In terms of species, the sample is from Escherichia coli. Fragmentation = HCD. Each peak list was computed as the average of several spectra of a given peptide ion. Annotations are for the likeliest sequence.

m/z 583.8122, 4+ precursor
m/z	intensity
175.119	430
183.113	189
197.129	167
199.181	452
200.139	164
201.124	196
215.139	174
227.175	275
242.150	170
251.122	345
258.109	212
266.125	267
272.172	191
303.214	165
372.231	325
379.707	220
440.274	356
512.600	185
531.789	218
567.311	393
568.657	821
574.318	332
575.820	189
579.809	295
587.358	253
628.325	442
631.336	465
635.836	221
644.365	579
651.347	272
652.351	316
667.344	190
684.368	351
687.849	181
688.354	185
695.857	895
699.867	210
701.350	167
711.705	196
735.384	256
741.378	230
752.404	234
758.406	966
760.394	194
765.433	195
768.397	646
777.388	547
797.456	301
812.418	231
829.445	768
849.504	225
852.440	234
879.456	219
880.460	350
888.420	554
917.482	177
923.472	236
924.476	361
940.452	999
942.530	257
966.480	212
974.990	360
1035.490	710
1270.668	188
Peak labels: 303.21 (y2 +RK) | 440.27 (y3 +H) | 644.37 (y5 +GF) | 758.41 (y6 +N) | 379.71 (y6++) | 829.45 (y7 +A) | 942.53 (y8 +L) | 1270.67 (y11 +AQE) | 635.84 (y11++) | 699.87 (y12++ +Q) | 768.40 (y13++ +H) | 512.60 (y13+++) | 917.48 (y16++ +NAI) | 974.99 (y17++ +D) | 711.71 (y19+++ +AI) | 735.38 (y20+++ +A) | 200.14 (b2 +KA) | 684.37 (b7) | 797.46 (b8 +I) | 531.79 (b10++ +HQ) | 567.31 (b11++ +A) | 631.34 (b12++ +Q) | 695.86 (b13++ +E) | 752.40 (b14++ +L) | 741.38 (y6-NH3) | 812.42 (y7-NH3) | 966.48 (y17-NH3++) | 183.11 (b2-NH3) | 667.34 (b7-NH3) | 258.11 (QE internal) | 266.13 (HQ internal)
Peptide matches:
1. KAAIDNAIHQAQELANGFHRK 99%
Modifications: none; Elemental formula: C101H162N34O30; Calculated mass: 2331.2196 Da; Backbone bonds with an ion: 16 of 20; Protein: Uncharacterized protein YggE (yggE, P0ADS6); Taxon: Escherichia coli